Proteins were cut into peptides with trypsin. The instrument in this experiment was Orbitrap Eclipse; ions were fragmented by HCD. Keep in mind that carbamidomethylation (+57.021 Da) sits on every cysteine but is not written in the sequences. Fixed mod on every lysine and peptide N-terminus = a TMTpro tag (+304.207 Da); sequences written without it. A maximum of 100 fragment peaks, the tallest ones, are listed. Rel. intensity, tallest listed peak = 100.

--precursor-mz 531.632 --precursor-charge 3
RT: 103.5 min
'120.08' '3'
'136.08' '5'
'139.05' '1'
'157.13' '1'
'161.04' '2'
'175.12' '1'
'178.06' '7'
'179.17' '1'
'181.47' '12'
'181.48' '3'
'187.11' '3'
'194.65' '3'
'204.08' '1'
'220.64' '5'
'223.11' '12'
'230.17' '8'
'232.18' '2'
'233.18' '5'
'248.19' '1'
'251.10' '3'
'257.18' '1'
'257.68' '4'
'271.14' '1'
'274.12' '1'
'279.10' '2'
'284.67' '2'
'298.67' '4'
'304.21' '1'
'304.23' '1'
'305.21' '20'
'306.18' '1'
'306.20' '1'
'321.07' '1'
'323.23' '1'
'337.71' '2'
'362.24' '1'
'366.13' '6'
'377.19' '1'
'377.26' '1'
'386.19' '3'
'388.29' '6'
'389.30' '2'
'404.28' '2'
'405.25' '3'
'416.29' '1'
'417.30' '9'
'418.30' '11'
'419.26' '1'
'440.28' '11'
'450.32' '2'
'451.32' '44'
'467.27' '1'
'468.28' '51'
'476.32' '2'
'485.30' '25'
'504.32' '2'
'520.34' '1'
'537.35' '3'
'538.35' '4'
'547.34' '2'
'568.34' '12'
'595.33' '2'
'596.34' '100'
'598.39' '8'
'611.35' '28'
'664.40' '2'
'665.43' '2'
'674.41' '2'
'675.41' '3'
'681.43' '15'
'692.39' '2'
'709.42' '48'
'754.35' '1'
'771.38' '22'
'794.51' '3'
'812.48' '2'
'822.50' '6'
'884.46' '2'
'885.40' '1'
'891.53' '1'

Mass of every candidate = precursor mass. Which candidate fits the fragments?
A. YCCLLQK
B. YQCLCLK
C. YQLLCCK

Choice C (YQLLCCK).

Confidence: very strong, 99%
Peaks accounted for: 596.34 b2, 468.28 b1, 709.42 b3, 451.32 y1, 611.35 y2, 771.38 y3, 305.21 whole tag, 681.43 a3, 568.34 a2, 440.28 a1, 822.50 b4, 136.08 imm. Y, 794.51 a4, 386.19 y3++, 884.46 y4, 692.39 b3-NH3, 306.18 y2++, 321.07 int. CC, 274.12 int. LC, 754.35 y3-NH3